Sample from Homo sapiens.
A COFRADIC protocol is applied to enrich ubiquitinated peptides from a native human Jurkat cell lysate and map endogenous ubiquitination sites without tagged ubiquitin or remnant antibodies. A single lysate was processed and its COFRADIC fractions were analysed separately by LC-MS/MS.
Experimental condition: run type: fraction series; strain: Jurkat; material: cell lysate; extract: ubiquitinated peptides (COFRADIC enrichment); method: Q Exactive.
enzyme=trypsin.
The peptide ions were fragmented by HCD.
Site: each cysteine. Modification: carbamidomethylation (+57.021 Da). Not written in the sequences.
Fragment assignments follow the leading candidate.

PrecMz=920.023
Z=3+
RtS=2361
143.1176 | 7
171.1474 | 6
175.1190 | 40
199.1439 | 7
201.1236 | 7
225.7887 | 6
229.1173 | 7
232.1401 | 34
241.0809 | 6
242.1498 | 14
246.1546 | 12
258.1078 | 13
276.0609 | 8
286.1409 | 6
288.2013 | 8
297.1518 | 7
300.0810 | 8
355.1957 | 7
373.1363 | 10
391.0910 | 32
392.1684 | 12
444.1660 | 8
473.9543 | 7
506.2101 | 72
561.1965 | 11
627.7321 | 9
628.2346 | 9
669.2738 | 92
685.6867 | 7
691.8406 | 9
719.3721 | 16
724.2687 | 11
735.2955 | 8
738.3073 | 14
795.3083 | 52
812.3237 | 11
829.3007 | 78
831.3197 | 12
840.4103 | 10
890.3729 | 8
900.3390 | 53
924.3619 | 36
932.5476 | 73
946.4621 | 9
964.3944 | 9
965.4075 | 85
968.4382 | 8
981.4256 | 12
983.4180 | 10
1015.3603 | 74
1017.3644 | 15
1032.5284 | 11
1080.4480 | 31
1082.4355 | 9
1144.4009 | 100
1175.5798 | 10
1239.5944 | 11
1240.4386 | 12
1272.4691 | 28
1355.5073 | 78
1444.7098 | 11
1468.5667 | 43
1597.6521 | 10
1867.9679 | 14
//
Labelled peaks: 175.1190: y1, 232.1401: y2, 392.1684: y3, 506.2101: y4, 669.2738: y5, 829.3007: y6, 900.3390: y7, 1015.3603: y8, 1144.4009: y9, 1272.4691: y10, 812.3237: b8, 983.4180: b9, 965.4075: b17++, 627.7321: y10-H2O++, 628.2346: y10-NH3++, 1080.4480: b10-H2O, 1355.5073: b12-H2O, 1468.5667: b13-H2O, 735.2955: b13-NH3++, 1597.6521: b14-NH3, 201.1236: DL-CO internal, 229.1173: DL internal, 242.1498: LQ internal, 258.1078: QE internal, 276.0609: DC internal, 391.0910: DCD internal, 444.1660: QEDA internal
Leading candidate: CGESGHLAK(carb)DCDLQEDACYNCGR (possible) or (carb)-CGESGHLAKDCDLQEDACYNCGR (unlikely)
The site of the modification is ambiguous.
Organism: Homo sapiens
Observed mass: 2757.047 Da